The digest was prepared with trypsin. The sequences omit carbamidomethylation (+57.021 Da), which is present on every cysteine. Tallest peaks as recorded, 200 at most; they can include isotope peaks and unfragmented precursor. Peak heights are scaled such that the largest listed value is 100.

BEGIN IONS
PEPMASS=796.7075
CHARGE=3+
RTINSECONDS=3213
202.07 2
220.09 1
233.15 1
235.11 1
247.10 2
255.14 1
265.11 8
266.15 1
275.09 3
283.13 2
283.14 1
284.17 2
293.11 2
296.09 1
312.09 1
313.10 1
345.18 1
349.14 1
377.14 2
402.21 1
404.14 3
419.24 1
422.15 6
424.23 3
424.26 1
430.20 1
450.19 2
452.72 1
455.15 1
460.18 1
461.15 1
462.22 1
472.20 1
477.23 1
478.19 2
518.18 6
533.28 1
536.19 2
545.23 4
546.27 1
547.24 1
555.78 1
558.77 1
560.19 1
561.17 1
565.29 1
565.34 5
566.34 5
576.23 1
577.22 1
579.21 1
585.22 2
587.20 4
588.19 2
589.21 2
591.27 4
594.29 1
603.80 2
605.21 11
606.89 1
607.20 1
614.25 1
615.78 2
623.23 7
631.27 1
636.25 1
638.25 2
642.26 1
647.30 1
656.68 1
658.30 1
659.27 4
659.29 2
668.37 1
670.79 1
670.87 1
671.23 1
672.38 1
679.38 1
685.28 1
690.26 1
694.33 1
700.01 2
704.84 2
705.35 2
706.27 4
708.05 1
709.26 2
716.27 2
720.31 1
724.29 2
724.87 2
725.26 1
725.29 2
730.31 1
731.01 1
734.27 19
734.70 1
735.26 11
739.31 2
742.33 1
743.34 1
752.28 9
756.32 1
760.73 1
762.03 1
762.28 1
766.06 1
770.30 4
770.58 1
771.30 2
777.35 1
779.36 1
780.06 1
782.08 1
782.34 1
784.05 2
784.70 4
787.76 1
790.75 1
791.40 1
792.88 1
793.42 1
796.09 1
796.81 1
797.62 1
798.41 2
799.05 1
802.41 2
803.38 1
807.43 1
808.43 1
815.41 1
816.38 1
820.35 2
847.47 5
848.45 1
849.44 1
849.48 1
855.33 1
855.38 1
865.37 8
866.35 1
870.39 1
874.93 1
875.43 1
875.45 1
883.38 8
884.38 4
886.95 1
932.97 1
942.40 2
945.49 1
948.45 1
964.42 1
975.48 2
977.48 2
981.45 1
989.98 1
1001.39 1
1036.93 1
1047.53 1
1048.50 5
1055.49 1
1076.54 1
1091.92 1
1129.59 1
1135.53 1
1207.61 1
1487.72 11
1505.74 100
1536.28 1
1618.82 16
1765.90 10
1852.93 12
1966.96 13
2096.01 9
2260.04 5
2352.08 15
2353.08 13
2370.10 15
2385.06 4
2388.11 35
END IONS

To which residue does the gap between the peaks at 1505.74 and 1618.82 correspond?
The gap comes to 113.08. The residue that fits is leucine or isoleucine (L/I), residue mass 113.08.

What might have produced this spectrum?
EYENSFIPGQFDNPANPAIHK
Est. probability: 99%

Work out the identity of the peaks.
235.11  int SF
265.11  a2
283.14  int PGQ
284.17  y2
293.11  b2
404.14  b3-H2O
419.24  int PAIH
422.15  b3
424.23  y8^2
478.19  int ENSF
518.18  b4-H2O
536.19  b4
545.23  int PGQFD
565.34  y5
603.80  y11-NH3^2
605.21  b5-H2O
623.23  b5
659.27  int PGQFDN
679.38  y6
704.84  y13^2
705.35  y13^2 isotope
752.28  b6-H2O
770.30  b6
771.30  b6 isotope
847.47  y8
855.38  a7
865.37  b7-H2O
866.35  b7-NH3
874.93  y16-NH3^2
883.38  b7
884.38  b7 isotope
975.48  y18-NH3^2
1048.50  y19^2
1076.54  y10
1487.72  y14-H2O
1505.74  y14
1618.82  y15
1765.90  y16
1852.93  y17
1966.96  y18
2096.01  y19
2388.11  prec

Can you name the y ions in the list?
y2, y5, y6, y8, y10, y13, y14, y15, y16, y17, y18 and y19.

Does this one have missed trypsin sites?
None.